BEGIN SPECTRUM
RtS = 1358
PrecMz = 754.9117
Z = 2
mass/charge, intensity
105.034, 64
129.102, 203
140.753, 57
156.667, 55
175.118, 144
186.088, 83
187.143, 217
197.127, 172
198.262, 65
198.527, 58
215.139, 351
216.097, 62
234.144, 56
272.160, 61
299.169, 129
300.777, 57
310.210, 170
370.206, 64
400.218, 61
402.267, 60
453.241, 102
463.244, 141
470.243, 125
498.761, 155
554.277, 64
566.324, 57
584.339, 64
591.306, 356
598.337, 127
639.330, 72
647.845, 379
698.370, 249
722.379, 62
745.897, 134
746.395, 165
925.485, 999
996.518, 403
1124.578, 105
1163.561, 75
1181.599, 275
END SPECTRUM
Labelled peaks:
y1 +R: 175.118
y4 +GHT: 470.243
y5 +K: 598.337
y8 +PTE: 925.485
y8(2+): 463.244
y9 +A: 996.518
y9(2+): 498.761
y10 +Q: 1124.578
y11 +G: 1181.599
y11(2+): 591.306
y12(2+) +I: 647.845
y13(2+) +T: 698.370
b2 +IT: 215.139
b6: 584.339
y10-NH3(2+): 554.277
y12-NH3(2+): 639.330
b2-H2O: 197.127
b3-H2O: 310.210
b6-H2O: 566.324
a2: 187.143
prec-H2O(2+): 745.897
prec-NH3(2+): 746.395
int GQ: 186.088
int TIG: 272.160
int IGQ: 299.169
int IGQA: 370.206
int TIGQ: 400.218
Proposed peptide: ITIGQAPTEKGHTR
Conf.: almost certain
Next best: none found
Mods: none; Elemental formula: C64H109N21O21; Calculated mass: 1507.8107 Da; Precursor mass error: -1.2 ppm; Explained intensity: 85%; Protein: C-1-tetrahydrofolate synthase, cytoplasmic (MTHFD1, P11586); Protein's organism: Homo sapiens; Observed mass: 1507.809 Da; Order not shown by the fragments: P7-E9, G11-T13

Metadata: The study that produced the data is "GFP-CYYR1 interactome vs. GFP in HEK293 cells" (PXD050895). Sample species: Homo sapiens. Experimental condition: strain: HEK293; material: cell lysate; extract: GFP-Trap affinity pull-down. The proteins were cleaved with trypsin. Acquired on Q Exactive HF-X with HCD.